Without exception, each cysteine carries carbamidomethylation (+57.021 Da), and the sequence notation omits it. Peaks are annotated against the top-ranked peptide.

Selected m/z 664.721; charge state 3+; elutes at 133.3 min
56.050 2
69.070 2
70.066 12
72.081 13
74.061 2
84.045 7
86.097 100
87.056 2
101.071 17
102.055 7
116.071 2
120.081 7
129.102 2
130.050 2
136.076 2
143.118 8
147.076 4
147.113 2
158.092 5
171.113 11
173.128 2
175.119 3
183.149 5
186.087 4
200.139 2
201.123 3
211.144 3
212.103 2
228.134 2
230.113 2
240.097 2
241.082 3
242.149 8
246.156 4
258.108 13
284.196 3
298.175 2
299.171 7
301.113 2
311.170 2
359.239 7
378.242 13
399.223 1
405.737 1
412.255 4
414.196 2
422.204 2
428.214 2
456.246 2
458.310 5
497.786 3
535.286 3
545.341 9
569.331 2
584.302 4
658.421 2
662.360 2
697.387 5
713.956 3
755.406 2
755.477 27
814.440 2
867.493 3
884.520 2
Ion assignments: 175.119 is y1 +R; 246.156 is y2 +A; 359.239 is y3 +L; 458.310 is y4 +V; 545.341 is y5 +S; 658.421 is y6 +L; 755.477 is y7 +P; 378.242 is y7^2+; 884.520 is y8 +E; 171.113 is b2 +VA; 284.196 is b3 +I; 412.255 is b4 +Q; 584.302 is b6 +GD; 697.387 is b7 +I; 867.493 is b9 +LG; 158.092 is y1-NH3; 497.786 is y9-H2O^2+; 143.118 is a2; 173.128 is internal LS-CO; 183.149 is internal PL-CO; 186.087 is internal QG; 201.123 is internal LS; 211.144 is internal PL; 230.113 is internal QE-CO; 240.097 is internal QE-H2O; 242.149 is internal IQ; 258.108 is internal QE; 298.175 is internal PLS; 299.171 is internal IQG; 301.113 is internal QGD; 399.223 is internal GDIL; 414.196 is internal IQGD; 428.214 is internal GLQE; 70.066 is immonium P; 72.081 is immonium V; 84.045 is immonium E-H2O; 86.097 is immonium L/I; 101.071 is immonium Q; 102.055 is immonium E
Top candidate: VAIQGDILGLQEPLSVLAR (confidence 0.99)
Bonds covered: 14 of 18
Taxon: Cryptococcus neoformans
Precursor neutral mass: 1991.141 Da

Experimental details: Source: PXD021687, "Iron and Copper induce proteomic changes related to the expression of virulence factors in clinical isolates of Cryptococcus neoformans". The biological material was derived from Cryptococcus neoformans VNI. The study asks how combined iron and copper exposure changes the cytoplasmic proteome of two clinical isolates of Cryptococcus neoformans var. grubii VNI with high and low pathogenicity. Each isolate was grown in minimal medium with or without 50 µM iron plus 500 µM copper, in four biological replicates, and the conditions were compared by label-free quantitative proteomics. Recorded for this sample: strain: clinical isolate 2807 (VNI); material: cytoplasmic protein extract of yeast cells; medium: minimal medium. Protease for the digest: trypsin. Source instrument: Q Exactive HF.